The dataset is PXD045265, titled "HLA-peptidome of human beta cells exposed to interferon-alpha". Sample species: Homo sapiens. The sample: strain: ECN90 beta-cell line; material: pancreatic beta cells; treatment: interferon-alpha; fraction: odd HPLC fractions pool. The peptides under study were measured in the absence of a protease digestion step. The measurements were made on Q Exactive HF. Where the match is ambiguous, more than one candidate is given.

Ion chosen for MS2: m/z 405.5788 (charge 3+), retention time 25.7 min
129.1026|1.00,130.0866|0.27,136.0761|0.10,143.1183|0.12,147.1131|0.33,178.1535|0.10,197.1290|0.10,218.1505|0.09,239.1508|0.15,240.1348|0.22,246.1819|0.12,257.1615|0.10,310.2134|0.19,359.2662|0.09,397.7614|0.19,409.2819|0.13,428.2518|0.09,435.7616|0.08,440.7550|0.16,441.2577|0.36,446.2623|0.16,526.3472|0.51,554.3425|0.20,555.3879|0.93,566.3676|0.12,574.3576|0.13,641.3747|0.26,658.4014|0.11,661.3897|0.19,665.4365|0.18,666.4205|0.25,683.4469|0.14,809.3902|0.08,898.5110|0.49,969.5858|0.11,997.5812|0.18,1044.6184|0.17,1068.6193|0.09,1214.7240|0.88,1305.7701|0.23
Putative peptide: AVRNISKEVAK
Confidence in the match: almost certain, 99%
Mods: none
Monoisotopic mass: 1213.7143 Da
Precursor mass error: +0.2 ppm
Matched intensity: 63%
Backbone bonds with an ion: 8 of 10
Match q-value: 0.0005
Protein match: Mitochondrial inner membrane protease ATP23 homolog (ATP23, Q9Y6H3)
Protein positions: 192-202
Organism: Homo sapiens
Assigned peaks: 129.1026 y1-H2O; 130.0866 y1-NH3; 143.1183 a2; 147.1131 y1; 218.1505 y2; 428.2518 y4-H2O; 435.7616 y8-H2O^2; 440.7550 b8-H2O^2; 441.2577 b4; 446.2623 y4; 526.3472 a5; 554.3425 b5; 574.3576 y5; 641.3747 b6; 661.3897 y6; 898.5110 b8; 969.5858 a9; 997.5812 b9; 1044.6184 y9; 1068.6193 b10; 1214.7240 prec